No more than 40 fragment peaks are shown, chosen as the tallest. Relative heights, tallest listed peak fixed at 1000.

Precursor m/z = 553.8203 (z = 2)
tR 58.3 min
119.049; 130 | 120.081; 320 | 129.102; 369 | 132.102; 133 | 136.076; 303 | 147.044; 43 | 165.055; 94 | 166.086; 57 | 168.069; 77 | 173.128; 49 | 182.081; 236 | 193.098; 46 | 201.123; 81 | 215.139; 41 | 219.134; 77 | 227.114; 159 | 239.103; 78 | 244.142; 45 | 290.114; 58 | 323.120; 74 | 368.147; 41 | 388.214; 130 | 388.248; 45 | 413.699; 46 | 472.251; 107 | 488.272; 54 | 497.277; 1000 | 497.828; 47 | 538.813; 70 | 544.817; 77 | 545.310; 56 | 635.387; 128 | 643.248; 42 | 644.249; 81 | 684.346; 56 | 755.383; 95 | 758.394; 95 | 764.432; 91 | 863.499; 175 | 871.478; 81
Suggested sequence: SRVEFRLSL (0.99)
Molecular formula: C49H83N15O14; Monoisotopic mass: 1105.6244 Da; Error: +1.5 ppm; Bond coverage: 6 of 8
What each peak is: 132.102 [y1], 219.134 [y2], 635.387 [y5], 764.432 [y6], 863.499 [y7], 244.142 [b2], 472.251 [b4], 388.214 [b6^2+], 488.272 [b8^2+], 201.123 [y2-18], 227.114 [b2-17], 758.394 [b6-17], 871.478 [b7-17], 544.817 [parent-18^2+], 545.310 [parent-17^2+], 120.081 [immonium F]

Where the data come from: The sample under study is from Homo sapiens. Conditions of this sample: strain: LP-1; material: cell line MHC class I immunopeptides; extract: 35% acetonitrile C18 elution. Keep in mind that nobody digested this sample with a protease before measuring it. Acquired on Q Exactive with HCD.